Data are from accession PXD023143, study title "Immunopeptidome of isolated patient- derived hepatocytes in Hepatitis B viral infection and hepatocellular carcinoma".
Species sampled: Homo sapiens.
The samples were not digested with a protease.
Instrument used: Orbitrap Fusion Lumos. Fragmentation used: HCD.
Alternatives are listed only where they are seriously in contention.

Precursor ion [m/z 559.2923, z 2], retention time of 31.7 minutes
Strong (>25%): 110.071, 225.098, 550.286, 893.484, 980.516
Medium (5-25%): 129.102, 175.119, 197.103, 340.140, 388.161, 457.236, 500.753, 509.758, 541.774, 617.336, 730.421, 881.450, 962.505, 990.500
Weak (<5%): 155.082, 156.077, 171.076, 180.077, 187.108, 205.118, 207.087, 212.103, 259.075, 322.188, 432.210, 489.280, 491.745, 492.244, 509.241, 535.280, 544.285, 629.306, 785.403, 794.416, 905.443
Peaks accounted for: y2 = 205.118 | y4 = 489.280 | y5 = 617.336 | y6 = 730.421 | y7 = 893.484 | y8 = 980.516 | b2 = 225.098 | b3 = 388.161 | b5 = 629.306 | b6 = 785.403 | b7^2+ = 457.236 | b8^2+ = 500.753 | y2-H2O = 187.108 | y8-H2O = 962.505 | b2-H2O = 207.087 | b8-H2O^2+ = 491.745 | b8-NH3^2+ = 492.244 | a2 = 197.103 | precursor-H2O^2+ = 550.286 | immonium H = 110.071
ID: HSYLQRQSV, high, 99%
Calculated mass: 1116.5676 Da
Precursor error: +2.2 ppm
Explained intensity: 82%
Bonds covered: 8 of 8
Measured neutral mass: 1116.570 Da